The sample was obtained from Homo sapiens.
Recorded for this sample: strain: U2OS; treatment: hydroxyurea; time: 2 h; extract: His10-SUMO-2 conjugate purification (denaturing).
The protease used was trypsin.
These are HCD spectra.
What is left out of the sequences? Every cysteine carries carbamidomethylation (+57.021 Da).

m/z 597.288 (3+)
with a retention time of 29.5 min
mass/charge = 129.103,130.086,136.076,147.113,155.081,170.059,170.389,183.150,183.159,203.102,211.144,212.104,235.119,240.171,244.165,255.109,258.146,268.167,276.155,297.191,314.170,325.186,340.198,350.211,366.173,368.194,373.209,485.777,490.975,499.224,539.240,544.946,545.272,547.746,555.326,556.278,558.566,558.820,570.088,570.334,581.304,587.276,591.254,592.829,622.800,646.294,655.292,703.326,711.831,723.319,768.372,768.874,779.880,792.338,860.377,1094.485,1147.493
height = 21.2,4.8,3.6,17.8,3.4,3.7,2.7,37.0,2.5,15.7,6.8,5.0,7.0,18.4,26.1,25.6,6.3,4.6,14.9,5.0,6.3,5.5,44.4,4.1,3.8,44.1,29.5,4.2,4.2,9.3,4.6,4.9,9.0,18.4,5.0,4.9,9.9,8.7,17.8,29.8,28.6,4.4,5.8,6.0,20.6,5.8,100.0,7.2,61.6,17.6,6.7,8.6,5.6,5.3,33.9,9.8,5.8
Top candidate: [+43.0058]-GGPILGASPHHSSSGEEK 0.99
Elemental formula: C74H116N24O28
Theoretical neutral mass: 1788.8391 Da
Intensity explained: 65%
Cleavages seen: 11 of 17
Peak identities:
m/z 129.103: y1-18
m/z 130.086: y1-17
m/z 147.113: y1
m/z 155.081: int. GP
m/z 183.150: int. PI-28
m/z 203.102: y3(2+)
m/z 211.144: int. PI
m/z 235.119: int. PH
m/z 255.109: b3
m/z 258.146: y2-18
m/z 268.167: int. GPI
m/z 276.155: y2
m/z 340.198: a4
m/z 368.194: b4
m/z 499.224: y9(2+)
m/z 539.240: y10-17(2+)
m/z 547.746: y10(2+)
m/z 591.254: y11(2+)
m/z 646.294: y13-18(2+)
m/z 655.292: y13(2+)
m/z 703.326: y14-17(2+)
m/z 711.831: y14(2+)
m/z 723.319: y7
m/z 768.372: y15(2+)
m/z 768.874: y15(2+) isotope
m/z 860.377: y8
m/z 1094.485: y10